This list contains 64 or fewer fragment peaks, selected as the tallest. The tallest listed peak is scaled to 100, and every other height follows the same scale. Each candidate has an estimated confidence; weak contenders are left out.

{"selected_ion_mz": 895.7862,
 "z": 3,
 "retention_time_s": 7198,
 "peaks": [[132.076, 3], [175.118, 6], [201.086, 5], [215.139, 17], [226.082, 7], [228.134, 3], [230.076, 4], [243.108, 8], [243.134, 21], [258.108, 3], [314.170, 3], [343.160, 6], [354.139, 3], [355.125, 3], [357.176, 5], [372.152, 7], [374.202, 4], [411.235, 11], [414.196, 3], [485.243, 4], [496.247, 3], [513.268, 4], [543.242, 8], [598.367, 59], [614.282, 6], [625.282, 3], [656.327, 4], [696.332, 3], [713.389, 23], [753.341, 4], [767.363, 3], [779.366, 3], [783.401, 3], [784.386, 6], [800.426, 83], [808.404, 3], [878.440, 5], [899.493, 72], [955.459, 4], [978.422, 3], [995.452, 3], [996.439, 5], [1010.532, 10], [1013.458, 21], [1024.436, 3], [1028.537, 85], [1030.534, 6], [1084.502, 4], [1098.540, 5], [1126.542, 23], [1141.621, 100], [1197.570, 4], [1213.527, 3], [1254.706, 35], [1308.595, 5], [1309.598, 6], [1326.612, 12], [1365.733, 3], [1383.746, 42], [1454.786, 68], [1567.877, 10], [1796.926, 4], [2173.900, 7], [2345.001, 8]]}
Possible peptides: {"IENQEGIDNIAEILEVSDGLMVARG": 0.90}
Mods: none | Chemical formula: C113H189N31O42S | Source protein: Pyruvate kinase (pyk, Q99TG5) | Position in protein: 220-244 | Measured neutral mass: 2684.337 Da | Order not shown by the fragments: I1-E2, G6-I7, D8-N9, I13-G25
Assignments: {"a2": 215.139, "b2": 243.134, "b3": 357.176, "b4": 485.243, "b5": 614.282, "b7-NH3": 767.363, "b7": 784.386, "b9-H2O": 995.452, "b9-NH3": 996.439, "b9": 1013.458, "a10": 1098.540, "b10": 1126.542, "b11": 1197.570, "b12-H2O": 1308.595, "b12-NH3": 1309.598, "b12": 1326.612}

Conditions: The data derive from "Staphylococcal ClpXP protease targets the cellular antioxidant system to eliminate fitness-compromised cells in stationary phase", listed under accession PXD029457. Sampled organism(s): Staphylococcus aureus. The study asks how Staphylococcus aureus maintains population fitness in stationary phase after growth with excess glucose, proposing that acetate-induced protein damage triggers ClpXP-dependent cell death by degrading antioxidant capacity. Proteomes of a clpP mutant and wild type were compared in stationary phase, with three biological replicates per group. Protease: trypsin. MS instrument: Orbitrap Fusion Lumos.